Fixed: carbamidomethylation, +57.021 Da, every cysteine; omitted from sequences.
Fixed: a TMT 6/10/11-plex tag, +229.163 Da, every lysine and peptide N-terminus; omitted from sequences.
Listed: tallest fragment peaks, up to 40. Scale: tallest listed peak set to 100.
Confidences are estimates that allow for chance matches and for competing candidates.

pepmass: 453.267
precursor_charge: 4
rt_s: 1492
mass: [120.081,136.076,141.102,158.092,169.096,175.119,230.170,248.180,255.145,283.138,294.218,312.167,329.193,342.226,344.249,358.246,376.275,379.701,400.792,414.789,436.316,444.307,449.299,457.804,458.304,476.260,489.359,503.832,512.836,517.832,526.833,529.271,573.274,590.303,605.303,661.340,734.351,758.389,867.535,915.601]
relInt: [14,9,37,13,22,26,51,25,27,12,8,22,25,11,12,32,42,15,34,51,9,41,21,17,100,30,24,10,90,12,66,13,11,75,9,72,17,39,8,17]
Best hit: KQLSHPANFGPR (confidence 99%)
Modified residues: only the fixed ones
Elemental formula: C76[13C]8H134N22[15N]2O20
Calculated mass: 1809.0415 Da
Bond coverage: 10 of 11
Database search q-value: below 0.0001
Source protein: Small ribosomal subunit protein mS25 (MRPS25, P82663)
Protein positions: 121-132
Measured neutral mass: 1809.039 Da
Order not fixed by the main ion series: G10-P11
Peak labels: 458.304 b_4(2+), 590.303 y_5, 661.340 y_6, 526.833 b_5(2+), 230.170 tag ion, 414.789 b_3(2+), 758.389 y_7, 141.102 int(PA-CO), 358.246 b_2(2+), 476.260 y_4, 255.145 y_2-NH3, 175.119 y_1, 329.193 y_3, 169.096 int(PA), 312.167 y_3-NH3, 449.299 b_4-H2O(2+), 915.601 b_4, 379.701 y_7(2+), 120.081 immonium F, 158.092 y_1-NH3, 517.832 b_5-H2O(2+), 283.138 int(PAN), 573.274 y_5-NH3, 294.218 b_1(2+)

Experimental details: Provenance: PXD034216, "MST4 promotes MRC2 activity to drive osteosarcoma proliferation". Organism(s): Homo sapiens. Recorded for this sample: strain: SaOS-2; material: osteosarcoma cells; tmt mix: MST4 overexpression and empty vector control, three replicates each. The proteins had been digested by trypsin. Instrument and fragmentation method: Orbitrap Fusion, HCD.